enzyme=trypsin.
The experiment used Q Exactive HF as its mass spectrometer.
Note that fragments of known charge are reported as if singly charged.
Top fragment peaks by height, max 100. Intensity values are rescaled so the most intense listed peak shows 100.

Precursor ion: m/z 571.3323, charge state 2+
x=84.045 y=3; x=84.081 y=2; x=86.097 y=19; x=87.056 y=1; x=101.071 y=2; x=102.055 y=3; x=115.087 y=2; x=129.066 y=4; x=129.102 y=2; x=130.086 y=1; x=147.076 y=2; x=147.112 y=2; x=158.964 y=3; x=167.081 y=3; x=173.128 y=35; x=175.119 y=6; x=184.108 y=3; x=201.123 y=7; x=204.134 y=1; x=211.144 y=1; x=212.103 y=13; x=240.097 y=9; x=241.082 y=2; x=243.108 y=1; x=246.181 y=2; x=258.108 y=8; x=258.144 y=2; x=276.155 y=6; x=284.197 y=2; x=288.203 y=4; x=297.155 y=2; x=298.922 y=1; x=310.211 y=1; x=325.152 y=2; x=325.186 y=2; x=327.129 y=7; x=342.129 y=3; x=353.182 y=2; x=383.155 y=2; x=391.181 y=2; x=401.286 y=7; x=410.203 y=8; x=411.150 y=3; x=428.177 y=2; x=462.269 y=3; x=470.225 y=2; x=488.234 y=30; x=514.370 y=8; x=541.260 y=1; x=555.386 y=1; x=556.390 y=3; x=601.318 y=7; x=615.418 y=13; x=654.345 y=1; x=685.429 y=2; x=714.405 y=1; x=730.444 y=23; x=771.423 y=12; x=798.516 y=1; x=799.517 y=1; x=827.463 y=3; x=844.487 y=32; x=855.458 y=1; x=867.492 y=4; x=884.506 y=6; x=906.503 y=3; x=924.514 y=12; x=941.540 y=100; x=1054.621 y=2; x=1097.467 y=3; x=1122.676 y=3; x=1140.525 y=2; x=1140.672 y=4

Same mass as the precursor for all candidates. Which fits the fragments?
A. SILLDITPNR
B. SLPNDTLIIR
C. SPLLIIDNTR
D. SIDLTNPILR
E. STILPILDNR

B fits best. Totals of matched b and y ions: 4 for A, 10 for B, 3 for C, 6 for D and 2 for E.

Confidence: 99%
Labelled peaks: 941.540 -> y8 | 173.128 -> a2 | 844.487 -> y7 | 730.444 -> y6 | 86.097 -> Imm-L/I | 212.103 -> int. PN | 615.418 -> y5 | 924.514 -> y8-NH3 | 514.370 -> y4 | 401.286 -> y3 | 201.123 -> b2 | 327.129 -> int. PND | 175.119 -> y1 | 288.203 -> y2 | 827.463 -> y7-NH3 | 184.108 -> int. PN-CO | 462.269 -> y8-H2O 2+ | 325.186 -> int. LPN | 1054.621 -> y9 | 428.177 -> int. PNDT | 87.056 -> Imm-N | 211.144 -> int. LP | 541.260 -> int. PNDTL | 654.345 -> int. PNDTLI